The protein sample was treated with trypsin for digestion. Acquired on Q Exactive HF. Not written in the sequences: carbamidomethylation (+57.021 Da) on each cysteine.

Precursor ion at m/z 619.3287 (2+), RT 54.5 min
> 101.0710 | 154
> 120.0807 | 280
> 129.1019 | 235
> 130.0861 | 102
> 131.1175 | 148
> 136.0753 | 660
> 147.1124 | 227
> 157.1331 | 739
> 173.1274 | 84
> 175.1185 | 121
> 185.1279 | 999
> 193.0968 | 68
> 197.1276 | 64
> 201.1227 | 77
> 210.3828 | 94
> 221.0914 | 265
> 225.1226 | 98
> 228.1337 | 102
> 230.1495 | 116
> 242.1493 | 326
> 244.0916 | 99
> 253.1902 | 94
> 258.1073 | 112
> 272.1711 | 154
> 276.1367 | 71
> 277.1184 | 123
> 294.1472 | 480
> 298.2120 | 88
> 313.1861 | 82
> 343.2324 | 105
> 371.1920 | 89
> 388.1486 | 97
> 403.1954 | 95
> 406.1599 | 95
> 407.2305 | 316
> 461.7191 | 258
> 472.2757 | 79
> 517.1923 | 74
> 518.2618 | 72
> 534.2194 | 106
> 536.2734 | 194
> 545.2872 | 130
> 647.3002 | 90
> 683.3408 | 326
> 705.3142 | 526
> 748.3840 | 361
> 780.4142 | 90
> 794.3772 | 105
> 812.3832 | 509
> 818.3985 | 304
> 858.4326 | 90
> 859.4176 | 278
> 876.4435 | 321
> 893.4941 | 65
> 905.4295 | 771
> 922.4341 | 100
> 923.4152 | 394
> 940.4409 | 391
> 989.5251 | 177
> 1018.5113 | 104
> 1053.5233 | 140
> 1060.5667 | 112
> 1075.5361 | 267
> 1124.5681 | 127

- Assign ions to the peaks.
  185.1279 [b2]; 157.1331 [a2]; 812.3832 [y6]; 294.1472 [y2]; 923.4152 [y7-NH3]; 940.4409 [y7]; 748.3840 [y6-CH4SO]; 242.1493 [internal IQ]; 683.3408 [y5]; 876.4435 [y7-CH4SO]; 407.2305 [y3]; 120.0807 [imm F]; 461.7191 [y7-H2O^2]; 129.1019 [y1-H2O]; 147.1124 [y1]; 536.2734 [y4]; 989.5251 [y8-CH4SO]; 101.0710 [imm Q]; 1053.5233 [y8]; 1124.5681 [y9]; 277.1184 [y2-NH3]; 230.1495 [y2-CH4SO]; 258.1073 [internal QE]; 1060.5667 [y9-CH4SO]; 534.2194 [internal QEFE]; 343.2324 [y3-CH4SO]; 794.3772 [y6-H2O]; 130.0861 [y1-NH3]; 922.4341 [y7-H2O]; 388.1486 [internal EFE-H2O]; 406.1599 [internal EFE]; 371.1920 [internal IQE]; 298.2120 [b3]; 313.1861 [internal AIQ]; 472.2757 [y4-CH4SO]; 518.2618 [y4-H2O]; 276.1367 [y2-H2O]

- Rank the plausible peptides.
  LAIQEFEIM(ox)K (0.99)

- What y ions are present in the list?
  y1, y2, y3, y4, y5, y6, y7, y8 and y9.

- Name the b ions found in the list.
  b2 and b3.

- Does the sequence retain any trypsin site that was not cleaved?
  Zero missed sites.